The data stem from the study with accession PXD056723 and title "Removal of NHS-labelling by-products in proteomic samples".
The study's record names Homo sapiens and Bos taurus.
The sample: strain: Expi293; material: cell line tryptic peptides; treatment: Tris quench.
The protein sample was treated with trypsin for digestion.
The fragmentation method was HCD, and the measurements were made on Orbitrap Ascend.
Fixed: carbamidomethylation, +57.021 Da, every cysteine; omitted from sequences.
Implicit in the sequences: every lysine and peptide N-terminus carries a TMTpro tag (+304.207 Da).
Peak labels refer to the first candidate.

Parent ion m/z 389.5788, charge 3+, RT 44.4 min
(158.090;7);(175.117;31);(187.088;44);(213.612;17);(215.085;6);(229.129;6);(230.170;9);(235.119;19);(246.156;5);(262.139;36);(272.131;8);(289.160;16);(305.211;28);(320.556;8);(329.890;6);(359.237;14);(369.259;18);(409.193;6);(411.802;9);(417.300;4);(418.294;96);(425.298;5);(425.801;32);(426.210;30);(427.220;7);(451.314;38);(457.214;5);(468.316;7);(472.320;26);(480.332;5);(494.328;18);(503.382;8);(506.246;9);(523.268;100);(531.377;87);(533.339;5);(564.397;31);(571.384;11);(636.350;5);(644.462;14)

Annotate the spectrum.
y1+ = 175.12 | y2+ = 289.16 | y3++ = 213.61 | y4+ = 523.27 | y4++ = 262.14 | y5+ = 636.35 | b1+ = 418.29 | b2+ = 531.38 | b3+ = 644.46 | y1-NH3+ = 158.09 | y2-NH3+ = 272.13 | y3-NH3+ = 409.19 | y4-NH3+ = 506.25 | a2+ = 503.38 | internal-PH = 235.12 | tag ion = 305.21

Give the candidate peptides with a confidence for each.
* LLLPHNR: 99%

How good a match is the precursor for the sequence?
With a calculated m/z of 389.5825, the error comes to -9.5 ppm.

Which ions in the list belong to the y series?
y1, y2, y3, y4 and y5.